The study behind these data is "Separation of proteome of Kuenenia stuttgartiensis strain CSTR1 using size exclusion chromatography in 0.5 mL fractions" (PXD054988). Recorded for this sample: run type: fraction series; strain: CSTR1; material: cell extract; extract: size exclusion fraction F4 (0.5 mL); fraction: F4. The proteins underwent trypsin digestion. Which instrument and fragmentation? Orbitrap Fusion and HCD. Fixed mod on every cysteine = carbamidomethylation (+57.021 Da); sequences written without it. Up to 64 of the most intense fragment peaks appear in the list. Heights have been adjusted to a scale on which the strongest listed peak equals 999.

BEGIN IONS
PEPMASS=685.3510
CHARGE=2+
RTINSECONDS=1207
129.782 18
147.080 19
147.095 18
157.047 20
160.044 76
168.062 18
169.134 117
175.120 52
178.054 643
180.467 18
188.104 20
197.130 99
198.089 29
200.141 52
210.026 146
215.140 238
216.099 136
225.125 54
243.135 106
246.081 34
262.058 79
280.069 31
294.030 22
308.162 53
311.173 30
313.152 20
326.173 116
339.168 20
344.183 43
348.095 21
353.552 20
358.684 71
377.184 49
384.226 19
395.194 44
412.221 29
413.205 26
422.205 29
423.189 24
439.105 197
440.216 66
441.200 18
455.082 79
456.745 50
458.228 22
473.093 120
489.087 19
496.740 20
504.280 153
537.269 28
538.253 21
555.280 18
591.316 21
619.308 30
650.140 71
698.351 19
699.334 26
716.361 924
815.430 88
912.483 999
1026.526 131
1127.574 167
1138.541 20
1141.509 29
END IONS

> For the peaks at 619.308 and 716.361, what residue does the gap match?
Delta = 97.053; match: proline (P) (residue mass 97.053).

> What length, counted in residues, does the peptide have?
Its length is 12 residues.

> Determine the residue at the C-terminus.
It is arginine (R).

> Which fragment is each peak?
175.120 y1 +R; 504.280 y4 +TVE; 619.308 y5 +D; 716.361 y6 +P; 358.684 y6(2+); 815.430 y7 +V; 912.483 y8 +P; 456.745 y8(2+); 1026.526 y9 +N; 1127.574 y10 +T; 243.135 b2 +EI; 344.183 b3 +T; 458.228 b4 +N; 555.280 b5 +P; 698.351 y6-H2O; 699.334 y6-NH3; 225.125 b2-H2O; 326.173 b3-H2O; 440.216 b4-H2O; 441.200 b4-NH3; 537.269 b5-H2O; 538.253 b5-NH3; 215.140 a2; 169.134 internal PV-CO; 188.104 internal TN-CO; 197.130 internal PV; 198.089 internal TN-H2O; 216.099 internal TN; 311.173 internal NPV; 313.152 internal TNP; 412.221 internal TNPV; 413.205 internal VPDT

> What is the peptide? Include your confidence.
EITNPVPDTVER
Estimated confidence: very strong, 99%

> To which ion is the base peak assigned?
m/z 912.483 is assigned as y8, that is, the last 8 residues (PVPDTVER), charge 1+.